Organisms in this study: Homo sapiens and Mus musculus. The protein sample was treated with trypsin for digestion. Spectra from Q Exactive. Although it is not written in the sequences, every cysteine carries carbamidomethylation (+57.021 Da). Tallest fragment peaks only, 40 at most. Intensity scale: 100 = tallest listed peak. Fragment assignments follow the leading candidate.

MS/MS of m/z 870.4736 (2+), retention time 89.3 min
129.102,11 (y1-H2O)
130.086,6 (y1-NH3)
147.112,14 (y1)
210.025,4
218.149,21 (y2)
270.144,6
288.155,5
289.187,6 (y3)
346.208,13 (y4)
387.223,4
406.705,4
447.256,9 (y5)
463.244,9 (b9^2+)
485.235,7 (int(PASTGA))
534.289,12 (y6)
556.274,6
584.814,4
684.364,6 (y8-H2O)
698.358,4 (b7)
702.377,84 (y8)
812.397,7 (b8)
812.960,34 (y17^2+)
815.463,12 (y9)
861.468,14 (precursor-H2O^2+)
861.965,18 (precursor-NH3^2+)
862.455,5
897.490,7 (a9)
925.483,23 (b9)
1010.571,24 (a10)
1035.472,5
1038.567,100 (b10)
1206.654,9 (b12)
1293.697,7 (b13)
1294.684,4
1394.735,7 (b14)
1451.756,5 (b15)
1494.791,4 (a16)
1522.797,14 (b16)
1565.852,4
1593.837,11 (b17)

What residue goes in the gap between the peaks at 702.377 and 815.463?
Observed 113.086, residue mass 113.084, matched to leucine or isoleucine (L/I).

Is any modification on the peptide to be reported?
Modifications to report: none.

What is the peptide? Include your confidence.
DGRGALQNIIPASTGAAK
Confidence: almost certain, 99%

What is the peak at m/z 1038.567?
Peak at m/z 1038.567, assigned b10: the first 10 residues (DGRGALQNII), charge 1+.

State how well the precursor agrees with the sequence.
theoretical_mz=870.4736; error=0.0 ppm.